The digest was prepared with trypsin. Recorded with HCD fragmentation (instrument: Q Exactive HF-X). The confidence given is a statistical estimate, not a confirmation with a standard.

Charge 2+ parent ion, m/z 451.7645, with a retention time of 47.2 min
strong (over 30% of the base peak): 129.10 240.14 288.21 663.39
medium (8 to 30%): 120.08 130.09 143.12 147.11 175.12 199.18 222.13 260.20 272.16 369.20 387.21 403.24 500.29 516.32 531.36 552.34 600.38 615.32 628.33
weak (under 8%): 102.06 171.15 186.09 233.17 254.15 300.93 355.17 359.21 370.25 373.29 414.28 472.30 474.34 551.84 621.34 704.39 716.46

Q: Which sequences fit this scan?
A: {"(pyro)-QKFLDIR": "confident, 99%"}

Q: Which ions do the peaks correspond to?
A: 120.08 is imm(F) | 175.12 is y1 | 222.13 is b2-H2O | 240.14 is b2 | 288.21 is y2 | 359.21 is a3 | 369.20 is b3-H2O | 387.21 is b3 | 403.24 is y3 | 472.30 is a4 | 500.29 is b4 | 516.32 is y4 | 615.32 is b5 | 663.39 is y5

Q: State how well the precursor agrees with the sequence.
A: A theoretical m/z of 451.7584 puts the error at +13.6 ppm.

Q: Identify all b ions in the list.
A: b2, b3, b4 and b5.

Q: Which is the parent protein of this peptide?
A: Aldehyde-alcohol dehydrogenase (CKN69_12380, A0A2R8A1J6, Carnobacterium divergens), residues 579 to 585; it is shared, with other genes numbering 2.